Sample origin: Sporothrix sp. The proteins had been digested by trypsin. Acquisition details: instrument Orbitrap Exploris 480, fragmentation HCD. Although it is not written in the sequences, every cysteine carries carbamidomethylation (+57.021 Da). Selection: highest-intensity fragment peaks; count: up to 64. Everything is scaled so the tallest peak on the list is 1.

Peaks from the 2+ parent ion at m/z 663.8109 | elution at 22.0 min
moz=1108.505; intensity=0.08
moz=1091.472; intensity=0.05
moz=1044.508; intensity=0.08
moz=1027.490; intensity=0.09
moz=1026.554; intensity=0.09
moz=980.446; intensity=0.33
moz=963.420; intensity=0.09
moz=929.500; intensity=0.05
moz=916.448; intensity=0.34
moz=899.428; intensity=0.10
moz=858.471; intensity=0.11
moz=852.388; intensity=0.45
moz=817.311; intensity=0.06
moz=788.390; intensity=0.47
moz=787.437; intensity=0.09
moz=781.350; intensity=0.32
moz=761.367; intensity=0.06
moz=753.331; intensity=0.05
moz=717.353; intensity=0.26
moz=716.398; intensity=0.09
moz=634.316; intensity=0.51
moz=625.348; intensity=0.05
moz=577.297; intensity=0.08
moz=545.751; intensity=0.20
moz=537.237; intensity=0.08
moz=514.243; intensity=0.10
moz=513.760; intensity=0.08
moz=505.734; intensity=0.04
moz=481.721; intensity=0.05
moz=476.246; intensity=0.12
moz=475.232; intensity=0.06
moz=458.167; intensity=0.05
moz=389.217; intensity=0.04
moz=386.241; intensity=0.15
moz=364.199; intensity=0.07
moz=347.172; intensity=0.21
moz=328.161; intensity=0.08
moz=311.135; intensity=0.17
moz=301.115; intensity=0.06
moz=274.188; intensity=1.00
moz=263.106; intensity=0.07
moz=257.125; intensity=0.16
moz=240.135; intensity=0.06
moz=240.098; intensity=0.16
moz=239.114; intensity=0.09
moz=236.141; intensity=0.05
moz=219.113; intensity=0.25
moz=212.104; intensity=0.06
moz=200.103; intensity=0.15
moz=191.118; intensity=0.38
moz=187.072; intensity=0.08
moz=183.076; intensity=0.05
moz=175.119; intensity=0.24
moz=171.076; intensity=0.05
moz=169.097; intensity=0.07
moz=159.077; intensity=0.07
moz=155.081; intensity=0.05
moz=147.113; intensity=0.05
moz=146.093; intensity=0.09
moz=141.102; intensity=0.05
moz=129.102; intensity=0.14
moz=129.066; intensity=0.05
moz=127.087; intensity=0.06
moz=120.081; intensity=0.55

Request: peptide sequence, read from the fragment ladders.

A neutral mass of 1325.607 Da follows from the precursor at m/z 663.8109 with charge 2+.

The y ions, taken from the C-terminus, build up from water plus a proton (19.018):
y1 175.119: +156.101 = R
y2 274.188: +99.069 = V
y3 389.217: +115.029 = D
y4 476.246: +87.029 = S
y5 577.297: +101.051 = T
y6 634.316: +57.019 = G
y7 781.350: +147.034 = M(+15.99)
y8 852.388: +71.038 = A
y9 980.446: +128.058 = Q
y10 1108.505: +128.059 = Q
From the final y ion to the full peptide (MH+): 218.11 = possibly A + F (order not shown)

In the b series, reading runs from the N-terminus and begins at a proton (1.007):
b2 219.113: +218.106 = possibly A + F (order not shown)
b3 347.172: +128.059 = Q
b4 475.232: +128.060 = Q

Sequence with mass gaps: [218.106 Da]QQAM(+15.99)GTSDVR.

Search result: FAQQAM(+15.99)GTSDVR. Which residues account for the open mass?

- FA: calculated 218.106, observed 218.106
Its calculated mass is 1325.603 Da, and the precursor gives 1325.607.

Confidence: confident, 99%
Peaks accounted for: 175.119 is y1, 274.188 is y2, 389.217 is y3, 476.246 is y4, 577.297 is y5, 634.316 is y6, 781.350 is y7, 852.388 is y8, 980.446 is y9, 1108.505 is y10, 219.113 is b2, 347.172 is b3, 475.232 is b4, 717.353 is y7-CH4SO, 788.390 is y8-CH4SO, 916.448 is y9-CH4SO, 963.420 is y9-NH3, 481.721 is y9-H2O^2, 1044.508 is y10-CH4SO, 1091.472 is y10-NH3, 545.751 is y10-H2O^2, 191.118 is a2, 159.077 is GT internal, 200.103 is AQ internal, 257.125 is QQ internal, 328.161 is AQQ internal, 120.081 is immonium F